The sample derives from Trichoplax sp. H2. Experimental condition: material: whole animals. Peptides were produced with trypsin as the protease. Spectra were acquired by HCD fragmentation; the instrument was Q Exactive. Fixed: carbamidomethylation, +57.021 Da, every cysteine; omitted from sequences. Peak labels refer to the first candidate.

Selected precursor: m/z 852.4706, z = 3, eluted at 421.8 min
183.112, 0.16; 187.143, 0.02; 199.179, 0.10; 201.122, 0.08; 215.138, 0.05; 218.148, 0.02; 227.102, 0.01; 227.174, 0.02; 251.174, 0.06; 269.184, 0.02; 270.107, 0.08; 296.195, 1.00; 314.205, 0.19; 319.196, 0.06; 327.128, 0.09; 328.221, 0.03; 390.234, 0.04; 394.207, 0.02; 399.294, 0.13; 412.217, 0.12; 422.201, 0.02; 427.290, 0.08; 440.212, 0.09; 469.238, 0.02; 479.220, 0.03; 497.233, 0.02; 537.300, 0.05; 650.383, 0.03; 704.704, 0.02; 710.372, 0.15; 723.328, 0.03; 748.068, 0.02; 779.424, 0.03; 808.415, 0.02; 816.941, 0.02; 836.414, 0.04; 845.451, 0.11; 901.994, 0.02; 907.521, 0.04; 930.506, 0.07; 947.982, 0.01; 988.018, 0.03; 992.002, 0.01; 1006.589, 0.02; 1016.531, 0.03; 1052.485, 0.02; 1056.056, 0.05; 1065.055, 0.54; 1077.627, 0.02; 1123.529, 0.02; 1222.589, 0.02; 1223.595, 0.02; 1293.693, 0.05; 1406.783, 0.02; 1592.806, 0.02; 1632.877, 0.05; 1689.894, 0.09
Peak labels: 218.148 is y2 +AK | 319.196 is y3 +T | 390.234 is y4 +A | 537.300 is y5 +F | 650.383 is y6 +I | 779.424 is y7 +E | 907.521 is y8 +K | 1006.589 is y9 +V | 1077.627 is y10 +A | 1293.693 is y12 +SE | 1406.783 is y13 +I | 1632.877 is y15 +PE | 816.941 is y15^2 | 1689.894 is y16 +G | 845.451 is y16^2 | 901.994 is y17^2 +I | 930.506 is y18^2 +G | 988.018 is y19^2 +D | 1016.531 is y20^2 +G | 1065.055 is y21^2 +P | 748.068 is y22^3 +I | 201.122 is b2 +VT | 314.205 is b3 +L | 427.290 is b4 +I | 1056.056 is y21-H2O^2 | 183.112 is b2-H2O | 296.195 is b3-H2O | 399.294 is a4 | 187.143 is internal-TL-CO | 199.179 is internal-LI-CO | 215.138 is internal-TL | 227.102 is internal-PE | 227.174 is internal-LI | 270.107 is internal-PGD | 327.128 is internal-PGDG | 328.221 is internal-TLI | 440.212 is internal-PGDGI | 497.233 is internal-PGDGIG
Likeliest peptide: VTLIPGDGIGPEISEAVKEIFATAK [near certain]
Modified residues: none; Chemical formula: C116H191N27O37; Intensity explained: 85%; Precursor neutral mass: 2554.390 Da